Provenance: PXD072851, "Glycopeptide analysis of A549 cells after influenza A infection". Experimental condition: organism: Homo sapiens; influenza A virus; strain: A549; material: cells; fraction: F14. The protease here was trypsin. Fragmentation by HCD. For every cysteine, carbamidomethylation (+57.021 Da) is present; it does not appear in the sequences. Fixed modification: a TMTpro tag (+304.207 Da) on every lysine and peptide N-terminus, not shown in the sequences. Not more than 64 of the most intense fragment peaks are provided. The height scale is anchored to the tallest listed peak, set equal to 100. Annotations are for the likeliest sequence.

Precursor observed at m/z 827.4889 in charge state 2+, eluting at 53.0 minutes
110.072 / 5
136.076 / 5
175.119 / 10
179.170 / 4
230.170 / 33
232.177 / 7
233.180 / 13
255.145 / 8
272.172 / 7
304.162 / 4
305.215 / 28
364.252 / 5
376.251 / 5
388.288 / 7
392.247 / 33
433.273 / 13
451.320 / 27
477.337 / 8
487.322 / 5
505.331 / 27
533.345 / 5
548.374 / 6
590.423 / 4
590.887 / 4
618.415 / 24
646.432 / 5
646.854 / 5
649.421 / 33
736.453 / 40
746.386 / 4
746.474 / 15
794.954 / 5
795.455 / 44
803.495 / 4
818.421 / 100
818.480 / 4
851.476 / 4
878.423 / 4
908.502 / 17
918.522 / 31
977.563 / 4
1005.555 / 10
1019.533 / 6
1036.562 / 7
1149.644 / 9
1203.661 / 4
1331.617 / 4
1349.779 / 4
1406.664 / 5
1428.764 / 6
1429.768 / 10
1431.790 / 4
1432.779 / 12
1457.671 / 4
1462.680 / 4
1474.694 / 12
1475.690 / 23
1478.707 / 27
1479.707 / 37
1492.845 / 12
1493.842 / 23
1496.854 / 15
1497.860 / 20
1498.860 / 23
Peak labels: 451.320 -> y1 +K | 649.421 -> y3 +PT | 736.453 -> y4 +S | 851.476 -> y5 +D | 908.502 -> y6 +G | 1036.562 -> y7 +Q | 1149.644 -> y8 +L | 392.247 -> b1 +S | 505.331 -> b2 +I | 618.415 -> b3 +L | 746.474 -> b4 +Q | 803.495 -> b5 +G | 918.522 -> b6 +D | 1005.555 -> b7 +S | 1203.661 -> b9 +PT | 1019.533 -> y7-NH3 | 487.322 -> b2-H2O | 364.252 -> a1 | 477.337 -> a2 | 590.423 -> a3 | 977.563 -> a7 | 818.480 -> p-H2O 2+ | 305.215 -> intact tag
Proposed sequence: SILQGDSPTK
Match probability: 0.99
PTMs: only the fixed ones
Chemical formula: C60[13C]14H126N14[15N]4O23
Monoisotopic mass: 1652.9594 Da
Error: +2.3 ppm
Bonds covered: 8 of 9
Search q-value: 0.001
From protein: U2 snRNP-associated SURP motif-containing protein (U2SURP, O15042)
Taxon: Homo sapiens
Observed mass: 1652.963 Da